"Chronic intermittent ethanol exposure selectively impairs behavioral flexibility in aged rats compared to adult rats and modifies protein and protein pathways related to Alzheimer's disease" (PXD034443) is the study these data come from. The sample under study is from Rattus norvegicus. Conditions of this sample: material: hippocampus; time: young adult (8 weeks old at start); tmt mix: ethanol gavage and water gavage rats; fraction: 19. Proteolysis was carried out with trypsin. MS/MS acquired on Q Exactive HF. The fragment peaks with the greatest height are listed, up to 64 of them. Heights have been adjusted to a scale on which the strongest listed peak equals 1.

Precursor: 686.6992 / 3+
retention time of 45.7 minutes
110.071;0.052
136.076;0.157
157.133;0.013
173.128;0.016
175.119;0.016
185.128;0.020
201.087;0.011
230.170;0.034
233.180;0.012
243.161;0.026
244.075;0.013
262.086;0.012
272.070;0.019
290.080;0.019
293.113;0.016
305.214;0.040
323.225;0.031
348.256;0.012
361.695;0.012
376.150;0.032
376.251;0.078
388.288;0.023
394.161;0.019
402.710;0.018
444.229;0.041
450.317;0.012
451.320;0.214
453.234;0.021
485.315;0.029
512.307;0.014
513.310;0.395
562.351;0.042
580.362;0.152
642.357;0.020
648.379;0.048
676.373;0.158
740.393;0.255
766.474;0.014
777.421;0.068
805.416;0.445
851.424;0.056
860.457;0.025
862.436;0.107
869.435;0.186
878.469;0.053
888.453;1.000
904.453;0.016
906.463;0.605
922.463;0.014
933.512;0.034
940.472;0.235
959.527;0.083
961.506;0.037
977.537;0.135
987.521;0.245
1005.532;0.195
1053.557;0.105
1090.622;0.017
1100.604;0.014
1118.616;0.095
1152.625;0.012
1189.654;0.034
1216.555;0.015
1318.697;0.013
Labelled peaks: y1 at 451.320, y2 at 580.362, y3 at 740.393, y4 at 869.435, y5 at 940.472, y6 at 1053.557, y7 at 1152.625, b1 at 376.251, b2 at 513.310, b3 at 676.373, b4 at 805.416, b5 at 906.463, b6 at 1005.532, b7 at 1118.616, b8 at 1189.654, b9 at 1318.697, y2-H2O at 562.351, y3-H2O++ at 361.695, y4-H2O at 851.424, y5-H2O at 922.463, b5-H2O at 888.453, b6-H2O at 987.521, b7-H2O at 1100.604, a1 at 348.256, a2 at 485.315, a3 at 648.379, a4 at 777.421, a5 at 878.469, a6 at 977.537, a7 at 1090.622, int. LA-CO at 157.133, int. LA at 185.128, int. AE at 201.087, int. EC[+57.0215]-CO at 262.086, int. EC[+57.0215]-H2O at 272.070, int. EC[+57.0215] at 290.080, int. YE at 293.113, int. YET-H2O at 376.150, int. YET at 394.161, H immonium at 110.071, Y immonium at 136.076, intact tag at 305.214
Putative IDs:
1. [+304.2071]-AHYETVLAEC[+57.0215]EK[+304.2071] (confidence 0.99)
Mods: a TMTpro tag on the N-terminus, carbamidomethylation on C10 and a TMTpro tag on K12; Formula: C78[13C]14H146N18[15N]4O28S; Precursor mass error: +0.4 ppm; Observed mass: 2057.076 Da; Order taken from the database: none